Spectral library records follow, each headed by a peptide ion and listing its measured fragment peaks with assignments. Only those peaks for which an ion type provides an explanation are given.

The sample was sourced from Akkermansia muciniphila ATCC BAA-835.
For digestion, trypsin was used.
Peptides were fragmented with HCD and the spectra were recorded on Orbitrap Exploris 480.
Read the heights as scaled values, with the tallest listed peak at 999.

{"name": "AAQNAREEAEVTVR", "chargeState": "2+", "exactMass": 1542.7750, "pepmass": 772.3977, "ions": [[101.070,152,"Imm-Q"],[115.086,181,"a(2)"],[175.119,999,"y(1)"],[271.137,205,"b(3)"],[358.206,189,"y(3)-NH3"],[368.157,177,"b(4)-NH3"],[474.306,726,"y(4)"],[535.739,195,"b(10) 2+"],[580.306,167,"y(10) 2+"],[603.337,149,"y(5)"],[626.793,181,"b(12)-H2O 2+"],[674.377,269,"y(6)"],[701.344,144,"y(12) 2+"],[728.355,161,"y(13)-NH3 2+"],[763.391,681,"p-H2O 2+"],[763.885,955,"p-NH3 2+"],[803.414,194,"y(7)"],[870.403,243,"b(8)"],[932.459,188,"y(8)"],[1070.490,751,"b(10)"],[1142.562,221,"y(10)-NH3"],[1169.545,332,"b(11)"],[1256.607,271,"y(11)-NH3"],[1270.589,353,"b(12)"]]}
Probability correct: 99%